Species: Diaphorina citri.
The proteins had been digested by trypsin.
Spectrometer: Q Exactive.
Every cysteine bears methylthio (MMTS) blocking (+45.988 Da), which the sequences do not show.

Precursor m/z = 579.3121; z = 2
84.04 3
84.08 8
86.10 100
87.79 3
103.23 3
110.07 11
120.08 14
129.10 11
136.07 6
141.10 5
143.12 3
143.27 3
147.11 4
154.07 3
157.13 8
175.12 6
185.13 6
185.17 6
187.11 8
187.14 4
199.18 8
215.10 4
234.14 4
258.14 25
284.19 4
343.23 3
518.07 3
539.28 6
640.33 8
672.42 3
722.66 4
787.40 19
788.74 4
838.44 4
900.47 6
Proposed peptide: SGLIFTTGFSK, 99%
Modified residues: none
Chemical formula: C54H84N12O16
Theoretical neutral mass: 1156.6128 Da
Precursor mass error: -2.7 ppm
Cleavages seen: 6 of 10
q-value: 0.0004
Neutral mass: 1156.610 Da
Labelled peaks: 86.10 is imm(L/I); 258.14 is b3; 787.40 is y7; 120.08 is imm(F); 129.10 is y1-H2O; 640.33 is y6; 84.08 is imm(K-NH3); 900.47 is y8; 539.28 is y5; 147.11 is y1; 284.19 is int GLI; 234.14 is y2